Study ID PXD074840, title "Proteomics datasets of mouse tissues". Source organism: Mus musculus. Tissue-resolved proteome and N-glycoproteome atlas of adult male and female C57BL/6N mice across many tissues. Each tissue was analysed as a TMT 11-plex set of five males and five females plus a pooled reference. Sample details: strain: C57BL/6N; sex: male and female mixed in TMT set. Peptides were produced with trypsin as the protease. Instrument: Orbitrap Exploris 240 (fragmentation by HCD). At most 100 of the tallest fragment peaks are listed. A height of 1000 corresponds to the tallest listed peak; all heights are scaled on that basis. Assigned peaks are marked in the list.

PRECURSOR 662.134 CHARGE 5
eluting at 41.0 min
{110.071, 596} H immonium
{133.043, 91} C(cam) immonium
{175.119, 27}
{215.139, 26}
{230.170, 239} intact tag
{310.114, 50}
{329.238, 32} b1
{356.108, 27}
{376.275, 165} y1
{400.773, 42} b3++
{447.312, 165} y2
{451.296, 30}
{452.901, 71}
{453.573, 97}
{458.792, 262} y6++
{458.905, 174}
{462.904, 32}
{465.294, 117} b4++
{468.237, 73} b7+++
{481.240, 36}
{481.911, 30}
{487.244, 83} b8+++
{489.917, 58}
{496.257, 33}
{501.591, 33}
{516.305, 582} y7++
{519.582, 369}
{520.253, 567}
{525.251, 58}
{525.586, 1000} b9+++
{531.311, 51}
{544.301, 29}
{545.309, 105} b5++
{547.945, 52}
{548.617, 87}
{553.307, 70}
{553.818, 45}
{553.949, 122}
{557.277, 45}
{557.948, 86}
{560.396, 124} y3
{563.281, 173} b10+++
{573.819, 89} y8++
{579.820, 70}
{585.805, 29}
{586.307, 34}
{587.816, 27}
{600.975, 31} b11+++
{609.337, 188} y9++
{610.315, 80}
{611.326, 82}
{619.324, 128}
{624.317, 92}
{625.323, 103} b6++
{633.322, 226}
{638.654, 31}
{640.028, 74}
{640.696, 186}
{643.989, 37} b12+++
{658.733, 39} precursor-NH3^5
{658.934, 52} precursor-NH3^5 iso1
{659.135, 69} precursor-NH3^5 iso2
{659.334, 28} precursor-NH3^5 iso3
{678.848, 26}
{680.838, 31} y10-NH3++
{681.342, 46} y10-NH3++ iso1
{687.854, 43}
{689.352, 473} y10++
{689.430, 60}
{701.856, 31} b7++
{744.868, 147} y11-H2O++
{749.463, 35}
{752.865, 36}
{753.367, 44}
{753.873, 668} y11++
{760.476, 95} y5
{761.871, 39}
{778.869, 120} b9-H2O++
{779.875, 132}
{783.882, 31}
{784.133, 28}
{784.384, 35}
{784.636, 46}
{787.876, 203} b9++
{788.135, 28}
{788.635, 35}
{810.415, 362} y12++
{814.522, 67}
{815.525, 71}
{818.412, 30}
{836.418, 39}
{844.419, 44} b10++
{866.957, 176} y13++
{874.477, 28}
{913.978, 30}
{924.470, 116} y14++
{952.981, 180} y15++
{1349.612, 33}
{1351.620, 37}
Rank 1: (tmt)-VNK(tmt)EC(cam)C(cam)H(ox)GDLLEC(cam)ADDRAELAK(tmt)
Est. probability: 0.75
Not ruled out: -